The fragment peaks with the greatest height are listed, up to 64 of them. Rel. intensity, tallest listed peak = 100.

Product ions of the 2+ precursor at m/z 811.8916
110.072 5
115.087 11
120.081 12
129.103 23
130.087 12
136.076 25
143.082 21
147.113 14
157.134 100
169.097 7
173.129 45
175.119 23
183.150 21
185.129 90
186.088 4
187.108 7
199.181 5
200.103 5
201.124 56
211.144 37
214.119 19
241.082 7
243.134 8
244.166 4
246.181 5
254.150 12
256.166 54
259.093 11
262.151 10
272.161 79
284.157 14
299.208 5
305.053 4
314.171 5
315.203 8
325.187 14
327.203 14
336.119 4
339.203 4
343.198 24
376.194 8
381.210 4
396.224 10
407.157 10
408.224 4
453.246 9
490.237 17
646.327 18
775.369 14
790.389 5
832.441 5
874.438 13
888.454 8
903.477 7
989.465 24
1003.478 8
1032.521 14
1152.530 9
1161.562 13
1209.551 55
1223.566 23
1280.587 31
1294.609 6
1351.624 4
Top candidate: SLAAAGYDVEK[+27.9949]NNSR (strong, 90%)
PTMs: formylation on K11
Precursor mass error: -0.6 ppm
Explained intensity: 73%
Backbone bonds with an ion: 13 of 14
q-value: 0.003
Species: Mus musculus
Measured neutral mass: 1621.769 Da
Order taken from the database: S1-L2
Explained peaks: 115.087 -> AA-CO internal; 136.076 -> imm Y; 143.082 -> AA internal; 157.134 -> LA-CO internal; 173.129 -> a2; 175.119 -> y1; 185.129 -> LA internal; 200.103 -> AAG internal; 201.124 -> b2; 214.119 -> AAA internal; 244.166 -> a3; 254.150 -> b3-H2O; 256.166 -> LAA internal; 262.151 -> y2; 272.161 -> b3; 315.203 -> a4; 325.187 -> b4-H2O; 327.203 -> LAAA internal; 336.119 -> GYD internal; 343.198 -> b4; 376.194 -> y3; 396.224 -> b5-H2O; 407.157 -> AGYD internal; 453.246 -> b6-H2O; 490.237 -> y4; 646.327 -> y5; 775.369 -> y6; 874.438 -> y7; 989.465 -> y8; 1152.530 -> y9; 1209.551 -> y10; 1280.587 -> y11; 1351.624 -> y12

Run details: Source species: Mus musculus. Peptides were generated by digestion with trypsin. Note that the instrument was Q Exactive HF. Multiply charged fragments may be listed at their singly charged m/z, since the data were charge-deconvoluted.